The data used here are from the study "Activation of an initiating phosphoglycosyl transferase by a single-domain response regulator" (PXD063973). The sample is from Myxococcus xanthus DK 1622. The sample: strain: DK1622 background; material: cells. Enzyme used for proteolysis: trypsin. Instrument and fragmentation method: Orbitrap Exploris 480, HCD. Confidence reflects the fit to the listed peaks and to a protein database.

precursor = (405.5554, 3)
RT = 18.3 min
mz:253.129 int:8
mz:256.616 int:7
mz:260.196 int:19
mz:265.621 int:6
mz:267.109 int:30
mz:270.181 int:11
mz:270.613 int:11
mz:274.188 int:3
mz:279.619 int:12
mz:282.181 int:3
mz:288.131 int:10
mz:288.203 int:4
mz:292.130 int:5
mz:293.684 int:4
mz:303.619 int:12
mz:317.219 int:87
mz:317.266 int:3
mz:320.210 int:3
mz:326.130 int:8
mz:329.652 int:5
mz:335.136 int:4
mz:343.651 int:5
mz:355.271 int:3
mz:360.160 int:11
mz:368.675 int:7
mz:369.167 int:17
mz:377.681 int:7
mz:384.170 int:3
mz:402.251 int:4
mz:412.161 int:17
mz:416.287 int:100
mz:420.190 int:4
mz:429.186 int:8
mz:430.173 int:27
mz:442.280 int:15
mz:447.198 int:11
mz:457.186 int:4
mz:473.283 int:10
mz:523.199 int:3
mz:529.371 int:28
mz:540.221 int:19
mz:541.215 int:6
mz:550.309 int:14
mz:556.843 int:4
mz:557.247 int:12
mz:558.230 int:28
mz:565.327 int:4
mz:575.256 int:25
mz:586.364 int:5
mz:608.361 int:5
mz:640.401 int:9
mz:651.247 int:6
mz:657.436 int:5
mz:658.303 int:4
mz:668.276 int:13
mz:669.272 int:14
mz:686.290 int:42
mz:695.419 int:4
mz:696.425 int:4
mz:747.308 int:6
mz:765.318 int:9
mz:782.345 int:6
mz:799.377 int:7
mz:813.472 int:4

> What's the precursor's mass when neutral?
That works out to 1213.644 Da: (m/z − 1.00728) × 3.

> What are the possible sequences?
1. EHYQQLVGLK, 0.99

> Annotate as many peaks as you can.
[(260.196, "y2"), (267.109, "b2"), (270.181, "LVG internal"), (270.613, "b4-18^2"), (279.619, "b4^2"), (292.130, "YQ internal"), (317.219, "y3"), (335.136, "b5-17^2"), (343.651, "b5^2"), (412.161, "b3-18"), (416.287, "y4"), (420.190, "YQQ internal"), (429.186, "HYQ internal"), (430.173, "b3"), (529.371, "y5"), (540.221, "b4-18"), (557.247, "HYQQ internal"), (558.230, "b4"), (640.401, "y6-17"), (657.436, "y6"), (668.276, "b5-18"), (686.290, "b5"), (782.345, "b6-17"), (799.377, "b6")]